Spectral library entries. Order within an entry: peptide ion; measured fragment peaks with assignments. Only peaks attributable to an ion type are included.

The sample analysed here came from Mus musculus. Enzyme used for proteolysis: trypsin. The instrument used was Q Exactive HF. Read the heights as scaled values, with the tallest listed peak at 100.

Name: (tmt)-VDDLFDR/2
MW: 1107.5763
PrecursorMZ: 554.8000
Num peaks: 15
112.087 12 imm R-NH3
120.081 53 imm F
158.092 21 y1-NH3
175.119 92 y1
230.170 100 tag ion
273.120 9 y2-NH3
301.244 8 a1
329.238 12 b1
420.189 7 y3-NH3
444.266 13 b2
550.299 31 y4
559.293 65 b3
644.383 12 a4
665.327 14 y5
672.376 14 b4
Match probability: 98%

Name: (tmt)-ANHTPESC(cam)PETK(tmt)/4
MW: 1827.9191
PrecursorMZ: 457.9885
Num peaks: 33
102.056 21 imm E
110.072 77 imm H
133.043 30 imm C(cam)
199.108 52 int. TP
227.103 62 int. PE
230.171 92 tag ion
273.213 12 a1
276.659 31 b3^2
296.124 23 int. PES-H2O
301.207 20 b1
314.134 24 int. PES
318.177 13 b4-H2O^2
318.669 14 b4-NH3^2
327.182 32 b4^2
343.208 11 y4-H2O^2
366.704 6 b5-H2O^2
376.276 77 y1
387.255 13 a2
415.250 74 b2
431.225 17 b6-H2O^2
440.231 17 b6^2
474.741 20 b7-H2O^2
477.324 100 y2
483.750 6 b7^2
524.315 31 a3
552.310 51 b3
588.357 39 y3-H2O
606.369 20 y3
625.364 18 a4
635.347 5 b4-H2O
653.358 48 b4
685.409 13 y4-H2O
703.421 10 y4
Match probability: 99%

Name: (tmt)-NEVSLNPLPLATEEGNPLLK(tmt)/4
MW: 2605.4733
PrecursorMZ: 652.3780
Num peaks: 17
102.056 53 imm E
230.170 82 tag ion
282.182 15 int. PLA
344.212 9 b1
376.276 85 y1
473.256 35 b2
489.361 71 y2
572.325 38 b3
602.445 20 y3
641.349 30 b4-H2O
659.357 58 b4
699.498 67 y4
754.431 11 b5-H2O
772.443 33 b5
858.489 9 a6
870.557 8 y6
886.485 100 b6
Match probability: 99%

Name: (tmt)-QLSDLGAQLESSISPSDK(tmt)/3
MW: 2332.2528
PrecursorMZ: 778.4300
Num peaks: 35
101.072 21 imm Q
102.056 9 imm E
157.097 6 int. SP-CO
185.092 5 int. SP
200.103 9 int. AQ
201.124 8 int. LS
215.139 6 int. LE-CO
225.124 5 int. LE-H2O
230.171 81 tag ion
242.150 5 int. QL
243.134 10 int. LE
257.125 7 int. GAQ
338.197 8 y4^2
353.182 9 int. QLE-H2O
358.229 16 b1
371.193 5 int. QLE
376.276 100 y1
471.314 14 b2
491.304 15 y2
558.348 13 b3
578.335 31 y3
673.373 85 b4
675.389 69 y4
744.409 5 y5-H2O
762.421 68 y5
786.457 41 b5
843.479 72 b6
875.503 10 y6
886.524 8 a7
914.517 48 b7
962.537 6 y7
1014.582 7 a8
1042.576 49 b8
1049.569 8 y8
1155.659 6 b9
Match probability: 99%